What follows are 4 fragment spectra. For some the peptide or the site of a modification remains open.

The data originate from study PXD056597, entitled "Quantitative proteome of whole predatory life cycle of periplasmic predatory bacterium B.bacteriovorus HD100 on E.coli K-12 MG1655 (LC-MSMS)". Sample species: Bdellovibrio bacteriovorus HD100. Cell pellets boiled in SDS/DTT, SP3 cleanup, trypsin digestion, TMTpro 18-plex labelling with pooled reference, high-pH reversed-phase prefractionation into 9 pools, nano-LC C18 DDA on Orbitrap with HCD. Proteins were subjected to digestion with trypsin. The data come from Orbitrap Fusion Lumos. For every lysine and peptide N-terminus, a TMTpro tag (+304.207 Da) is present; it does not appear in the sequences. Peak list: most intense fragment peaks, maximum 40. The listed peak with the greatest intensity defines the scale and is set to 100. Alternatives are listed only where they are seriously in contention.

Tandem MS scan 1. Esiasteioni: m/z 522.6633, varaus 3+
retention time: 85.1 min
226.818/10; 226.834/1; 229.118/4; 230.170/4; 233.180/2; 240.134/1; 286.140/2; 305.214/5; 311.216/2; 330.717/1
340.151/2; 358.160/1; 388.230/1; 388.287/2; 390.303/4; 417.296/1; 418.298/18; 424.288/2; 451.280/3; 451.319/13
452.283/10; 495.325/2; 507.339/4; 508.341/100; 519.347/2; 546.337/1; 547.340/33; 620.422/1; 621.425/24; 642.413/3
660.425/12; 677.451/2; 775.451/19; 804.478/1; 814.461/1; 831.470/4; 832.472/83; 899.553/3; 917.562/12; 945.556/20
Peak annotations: 451.319 [y1]; 508.341 [y2]; 621.425 [y3]; 311.216 [y3²⁺]; 418.298 [b1]; 547.340 [b2]; 660.425 [b3]; 775.451 [b4]; 832.472 [b5]; 945.556 [b6]; 642.413 [b3-H2O]; 814.461 [b5-H2O]; 390.303 [a1]; 519.347 [a2]; 804.478 [a5]; 917.562 [a6]; 229.118 [int LD]; 286.140 [int LDG]; 340.151 [int ELD-H2O]; 358.160 [int ELD]; 305.214 [intact tag]
Candidate sequences:
- LELDGLLGK	50%
- LELDGILGK	50%

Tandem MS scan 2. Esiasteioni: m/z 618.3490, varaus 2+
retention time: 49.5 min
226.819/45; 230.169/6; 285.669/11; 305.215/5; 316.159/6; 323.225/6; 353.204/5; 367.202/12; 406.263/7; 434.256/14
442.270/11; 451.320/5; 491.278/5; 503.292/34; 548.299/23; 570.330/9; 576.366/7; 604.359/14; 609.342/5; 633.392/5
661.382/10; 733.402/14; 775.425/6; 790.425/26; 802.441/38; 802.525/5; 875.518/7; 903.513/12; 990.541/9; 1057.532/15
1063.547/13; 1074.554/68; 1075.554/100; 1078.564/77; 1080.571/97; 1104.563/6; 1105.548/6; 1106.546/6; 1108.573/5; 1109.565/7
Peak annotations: 503.292 [y5]; 802.441 [y8]; 434.256 [b1]; 491.278 [b2]; 604.359 [b3]; 733.402 [b4]; 790.425 [b5]; 903.513 [b6]; 990.541 [b7]; 316.159 [y3-NH3]; 406.263 [a1]; 576.366 [a3]; 875.518 [a6]; 609.342 [precursor-H2O²⁺]; 305.215 [intact tag]
Candidate sequences:
- EGLEGISAR	99%
Chemical formula: C46[13C]7H91N13[15N]2O18
Cleavages seen: 7 of 8
Species: Bdellovibrio bacteriovorus
Order not fixed by the main ion series: A8-R9

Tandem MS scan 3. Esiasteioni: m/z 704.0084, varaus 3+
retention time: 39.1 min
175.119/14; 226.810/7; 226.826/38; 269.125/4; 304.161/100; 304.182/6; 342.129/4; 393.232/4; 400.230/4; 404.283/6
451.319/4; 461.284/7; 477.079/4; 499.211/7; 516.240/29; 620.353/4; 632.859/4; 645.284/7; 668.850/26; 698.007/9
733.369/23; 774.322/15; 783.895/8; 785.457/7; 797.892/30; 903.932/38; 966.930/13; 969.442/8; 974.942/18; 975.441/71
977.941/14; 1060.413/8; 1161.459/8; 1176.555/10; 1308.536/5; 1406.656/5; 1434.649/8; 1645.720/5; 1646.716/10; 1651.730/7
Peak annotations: 175.119 [y1]; 304.161 [y2]; 516.240 [y4]; 645.284 [y5]; 774.322 [y6]; 1060.413 [y9]; 1161.459 [y10]; 1308.536 [y11]; 404.283 [b1]; 668.850 [b9²⁺]; 733.369 [b10²⁺]; 797.892 [b11²⁺]; 903.932 [b13²⁺]; 499.211 [y4-NH3]; 785.457 [b4-NH3]; 393.232 [b4-NH3²⁺]; 698.007 [precursor-H2O³⁺]; 342.129 [int EPD]
Candidate sequences:
- VRNQFTGNDEEPDER	99%
Chemical formula: C81[13C]7H137N25[15N]2O33
Cleavages seen: 9 of 14
Species: Bdellovibrio bacteriovorus
Order not fixed by the main ion series: R2-Q4, G7-D9, P12-D13

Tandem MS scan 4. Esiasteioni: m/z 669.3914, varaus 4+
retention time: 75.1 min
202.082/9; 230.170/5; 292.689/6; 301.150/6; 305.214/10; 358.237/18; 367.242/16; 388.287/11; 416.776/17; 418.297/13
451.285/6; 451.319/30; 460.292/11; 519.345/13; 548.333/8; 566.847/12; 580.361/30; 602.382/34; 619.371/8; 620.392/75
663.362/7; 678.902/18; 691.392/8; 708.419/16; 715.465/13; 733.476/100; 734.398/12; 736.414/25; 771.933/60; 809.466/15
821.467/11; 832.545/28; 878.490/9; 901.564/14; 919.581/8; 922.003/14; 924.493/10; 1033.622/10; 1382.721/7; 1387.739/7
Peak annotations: 451.319 [y1]; 580.361 [y2]; 708.419 [y3]; 809.466 [y4]; 924.493 [y5]; 678.902 [y6²⁺]; 736.414 [y7²⁺]; 771.933 [y8²⁺]; 821.467 [y9²⁺]; 878.490 [y10²⁺]; 922.003 [y11²⁺]; 418.297 [b1]; 519.345 [b2]; 620.392 [b3]; 733.476 [b4]; 832.545 [b5]; 919.581 [b6]; 1033.622 [b7]; 691.392 [y3-NH3]; 602.382 [b3-H2O]; 715.465 [b4-H2O]; 901.564 [b6-H2O]; 202.082 [int SN]; 301.150 [int VSN]; 548.333 [int DK]; 619.371 [int ADK]; 663.362 [int DKD]; 734.398 [int ADKD]; 305.214 [intact tag]
Candidate sequences:
- LTTLVSNVADKDTQEK	99%
Chemical formula: C98[13C]21H203N23[15N]6O38
Cleavages seen: 15 of 15
Species: Bdellovibrio bacteriovorus
Order not fixed by the main ion series: none